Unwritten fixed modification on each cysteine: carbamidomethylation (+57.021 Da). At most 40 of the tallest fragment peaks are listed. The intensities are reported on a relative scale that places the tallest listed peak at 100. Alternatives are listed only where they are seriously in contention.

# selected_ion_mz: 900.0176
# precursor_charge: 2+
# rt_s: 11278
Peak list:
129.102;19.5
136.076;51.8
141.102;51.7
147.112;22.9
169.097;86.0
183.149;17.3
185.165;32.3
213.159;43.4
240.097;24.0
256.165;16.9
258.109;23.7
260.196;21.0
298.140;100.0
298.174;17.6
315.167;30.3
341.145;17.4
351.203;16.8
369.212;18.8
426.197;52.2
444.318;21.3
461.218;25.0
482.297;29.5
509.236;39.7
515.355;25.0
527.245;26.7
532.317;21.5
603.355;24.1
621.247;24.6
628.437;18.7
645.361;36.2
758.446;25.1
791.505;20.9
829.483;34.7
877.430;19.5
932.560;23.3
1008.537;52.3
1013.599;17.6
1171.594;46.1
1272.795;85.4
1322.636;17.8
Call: PAEQTPLSALYLAALIK, very strong, 99%
PTMs: none; Calculated mass: 1798.0240 Da; Mass error: -1.9 ppm; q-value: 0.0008; Stretches of unproven order: P1-A2, P6-L10, A14-L15
Annotated peaks: {"298.140": "b3", "169.097": "b2", "1272.795": "y12", "1008.537": "b10", "426.197": "b4", "136.076": "immonium Y", "141.102": "a2", "1171.594": "b11", "509.236": "b5-H2O", "645.361": "int. PLSALY", "482.297": "int. PLSAL", "527.245": "b5", "515.355": "y5", "240.097": "int. EQ-H2O", "258.109": "int. EQ", "147.112": "y1", "444.318": "y4", "260.196": "y2", "791.505": "y7", "129.102": "y1-H2O", "369.212": "int. PLSA", "628.437": "y6", "298.174": "int. PLS", "256.165": "int. LAA"}

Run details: The sample under study is from Schistosoma mansoni. Sample conditions: material: male posterior third (back end); time: adult, 45 days after mouse infection; sex: male. The proteins had been digested by trypsin.